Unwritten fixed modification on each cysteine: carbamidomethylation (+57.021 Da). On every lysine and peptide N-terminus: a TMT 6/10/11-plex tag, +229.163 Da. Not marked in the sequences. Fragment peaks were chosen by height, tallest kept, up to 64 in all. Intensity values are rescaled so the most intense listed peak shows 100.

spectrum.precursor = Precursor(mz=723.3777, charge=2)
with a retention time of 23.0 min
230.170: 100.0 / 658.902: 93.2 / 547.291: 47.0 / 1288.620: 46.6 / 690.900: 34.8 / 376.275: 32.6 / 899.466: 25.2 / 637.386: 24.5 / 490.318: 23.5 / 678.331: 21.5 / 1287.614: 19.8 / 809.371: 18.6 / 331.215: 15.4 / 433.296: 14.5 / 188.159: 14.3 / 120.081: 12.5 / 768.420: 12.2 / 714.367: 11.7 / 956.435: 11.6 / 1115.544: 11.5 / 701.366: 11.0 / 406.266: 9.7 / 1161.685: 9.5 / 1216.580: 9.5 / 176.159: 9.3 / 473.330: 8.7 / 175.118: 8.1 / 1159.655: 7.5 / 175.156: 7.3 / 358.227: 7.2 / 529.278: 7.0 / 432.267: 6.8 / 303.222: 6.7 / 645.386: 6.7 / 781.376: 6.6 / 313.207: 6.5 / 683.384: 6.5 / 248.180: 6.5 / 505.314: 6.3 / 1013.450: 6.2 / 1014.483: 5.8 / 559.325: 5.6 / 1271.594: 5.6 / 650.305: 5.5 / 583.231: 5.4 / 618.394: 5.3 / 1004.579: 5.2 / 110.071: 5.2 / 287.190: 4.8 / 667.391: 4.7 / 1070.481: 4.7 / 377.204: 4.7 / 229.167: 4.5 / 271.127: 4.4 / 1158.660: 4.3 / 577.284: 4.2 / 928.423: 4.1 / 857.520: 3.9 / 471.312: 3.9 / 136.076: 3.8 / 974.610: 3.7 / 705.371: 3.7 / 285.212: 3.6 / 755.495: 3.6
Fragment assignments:
230.170 → cleaved tag
547.291 → b3
376.275 → y1
899.466 → y6
637.386 → y4
490.318 → y3
678.331 → b4
809.371 → b5
331.215 → b1
433.296 → y2
120.081 → immonium F
768.420 → y5
714.367 → p-H2O²⁺
956.435 → b6
1115.544 → y8
529.278 → b3-H2O
432.267 → b2
303.222 → a1
781.376 → a5
1014.483 → y7
1070.481 → b8
Candidate sequences: {"TTDMMFGGK": "99%"}
Mods: only the fixed ones
Chemical formula: C57[13C]8H106N12[15N]2O18S2
Theoretical neutral mass: 1444.7460 Da
Mass error: -3.6 ppm
Bonds covered: 8 of 8
Precursor neutral mass: 1444.741 Da
Order not fixed by the main ion series: none

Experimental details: Sample species: Gallus gallus. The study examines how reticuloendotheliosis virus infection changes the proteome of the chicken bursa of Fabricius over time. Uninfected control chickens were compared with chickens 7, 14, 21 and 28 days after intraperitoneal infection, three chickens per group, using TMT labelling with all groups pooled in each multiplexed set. The sample: strain: specific-pathogen-free chicken; material: bursa of Fabricius; fraction: 5. Proteins were digested with trypsin. Acquisition details: instrument Q Exactive Plus, fragmentation HCD.